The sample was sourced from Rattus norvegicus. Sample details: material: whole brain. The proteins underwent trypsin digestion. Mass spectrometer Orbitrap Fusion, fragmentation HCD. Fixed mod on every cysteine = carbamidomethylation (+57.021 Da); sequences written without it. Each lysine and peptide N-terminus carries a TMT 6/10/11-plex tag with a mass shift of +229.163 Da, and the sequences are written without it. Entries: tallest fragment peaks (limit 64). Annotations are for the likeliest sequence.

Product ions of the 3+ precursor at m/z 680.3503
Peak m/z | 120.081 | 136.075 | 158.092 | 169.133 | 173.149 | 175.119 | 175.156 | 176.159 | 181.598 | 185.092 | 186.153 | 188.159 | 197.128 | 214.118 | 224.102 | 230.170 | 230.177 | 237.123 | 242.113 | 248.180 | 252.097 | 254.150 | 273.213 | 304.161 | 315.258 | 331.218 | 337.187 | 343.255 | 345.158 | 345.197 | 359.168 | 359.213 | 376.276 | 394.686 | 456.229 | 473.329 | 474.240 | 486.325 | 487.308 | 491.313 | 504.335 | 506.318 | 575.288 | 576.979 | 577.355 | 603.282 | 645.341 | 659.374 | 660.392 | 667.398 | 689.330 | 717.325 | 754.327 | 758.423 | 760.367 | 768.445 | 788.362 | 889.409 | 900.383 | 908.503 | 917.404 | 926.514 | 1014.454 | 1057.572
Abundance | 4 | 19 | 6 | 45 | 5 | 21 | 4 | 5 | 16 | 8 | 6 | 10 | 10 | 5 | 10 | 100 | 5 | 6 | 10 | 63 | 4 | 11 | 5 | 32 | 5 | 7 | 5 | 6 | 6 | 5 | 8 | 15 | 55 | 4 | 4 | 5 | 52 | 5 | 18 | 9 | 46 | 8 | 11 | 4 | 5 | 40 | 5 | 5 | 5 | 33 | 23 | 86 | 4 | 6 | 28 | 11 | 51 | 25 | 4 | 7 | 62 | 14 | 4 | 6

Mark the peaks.
y1 at 376.276; y2 at 504.335; y3 at 667.398; y4 at 768.445; y6 at 926.514; b1 at 359.213; b2 at 474.240; b3 at 603.282; b4 at 717.325; b5 at 788.362; b6 at 917.404; b7 at 1014.454; y2-H2O at 486.325; y2-NH3 at 487.308; y6-H2O at 908.503; b2-H2O at 456.229; b6-NH3 at 900.383; a1 at 331.218; a3 at 575.288; a4 at 689.330; a5 at 760.367; a6 at 889.409; internal PV-CO at 169.133; internal PV at 197.128; internal PVG at 254.150; imm Y at 136.075; whole tag at 230.170

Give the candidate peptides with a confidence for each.
EDENAEPVGTTYQK
Match confidence: very high, 99%
Also possible: n/a

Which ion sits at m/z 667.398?
For m/z 667.398, the assignment is y3: the last 3 residues (YQK), charge 1+.

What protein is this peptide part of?
Drebrin (Dbn1, Q07266), residues 152 to 165.